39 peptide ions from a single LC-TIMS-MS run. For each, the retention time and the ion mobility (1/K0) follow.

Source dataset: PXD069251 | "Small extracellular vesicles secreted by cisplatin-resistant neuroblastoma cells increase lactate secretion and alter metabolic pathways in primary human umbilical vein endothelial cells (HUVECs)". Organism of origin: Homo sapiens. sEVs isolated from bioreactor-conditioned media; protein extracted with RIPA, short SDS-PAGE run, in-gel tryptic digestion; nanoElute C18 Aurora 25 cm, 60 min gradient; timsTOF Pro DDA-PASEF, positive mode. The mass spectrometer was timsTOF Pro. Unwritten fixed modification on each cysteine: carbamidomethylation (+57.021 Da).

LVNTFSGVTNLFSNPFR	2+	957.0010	54.2	1.165
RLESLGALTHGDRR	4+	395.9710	14.2	0.716
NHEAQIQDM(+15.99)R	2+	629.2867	7.8	0.914
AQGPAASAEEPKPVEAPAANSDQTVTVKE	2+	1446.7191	22.2	1.304
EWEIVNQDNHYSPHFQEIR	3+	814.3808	31.8	0.979
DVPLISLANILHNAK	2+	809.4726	51.5	1.133
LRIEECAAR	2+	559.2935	12.5	0.906
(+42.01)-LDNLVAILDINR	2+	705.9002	58.2	1.013
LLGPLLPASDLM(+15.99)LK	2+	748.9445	47.9	1.028
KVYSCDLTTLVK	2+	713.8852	26.6	0.994
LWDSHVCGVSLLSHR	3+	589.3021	30.4	0.873
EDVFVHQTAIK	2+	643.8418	19.8	0.942
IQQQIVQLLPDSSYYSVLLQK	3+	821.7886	53.3	1.080
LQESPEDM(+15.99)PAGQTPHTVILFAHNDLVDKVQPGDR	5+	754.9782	34.7	0.976
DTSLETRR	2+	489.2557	9.2	0.824
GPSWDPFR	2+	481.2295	34.1	0.808
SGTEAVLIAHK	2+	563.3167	14.4	0.913
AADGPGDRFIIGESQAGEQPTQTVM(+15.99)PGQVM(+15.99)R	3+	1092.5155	30.0	1.032
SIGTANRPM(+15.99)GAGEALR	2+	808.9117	13.7	1.050
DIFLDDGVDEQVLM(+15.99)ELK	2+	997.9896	54.1	1.172
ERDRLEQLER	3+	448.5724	12.0	0.744
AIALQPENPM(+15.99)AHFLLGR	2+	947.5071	35.9	1.160
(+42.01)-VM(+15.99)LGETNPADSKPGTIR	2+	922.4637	25.1	1.110
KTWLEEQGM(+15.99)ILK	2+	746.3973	29.4	1.033
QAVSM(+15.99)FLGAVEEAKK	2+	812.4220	30.6	1.046
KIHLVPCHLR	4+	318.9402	12.6	0.686
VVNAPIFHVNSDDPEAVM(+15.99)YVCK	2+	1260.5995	35.4	1.283
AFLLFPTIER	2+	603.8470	49.3	0.911
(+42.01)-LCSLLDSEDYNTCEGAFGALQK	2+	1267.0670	49.0	1.298
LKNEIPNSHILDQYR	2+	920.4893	25.3	1.106
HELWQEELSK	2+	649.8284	23.8	0.932
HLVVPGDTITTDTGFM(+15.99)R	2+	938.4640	30.6	1.123
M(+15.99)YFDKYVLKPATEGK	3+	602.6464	24.3	0.891
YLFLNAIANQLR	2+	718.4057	50.0	1.005
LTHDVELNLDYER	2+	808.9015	27.5	1.060
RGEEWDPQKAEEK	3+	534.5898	11.4	0.833
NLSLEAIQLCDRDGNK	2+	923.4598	31.2	1.162
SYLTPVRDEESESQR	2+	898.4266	17.3	1.082
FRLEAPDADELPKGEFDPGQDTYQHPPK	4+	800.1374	33.0	1.037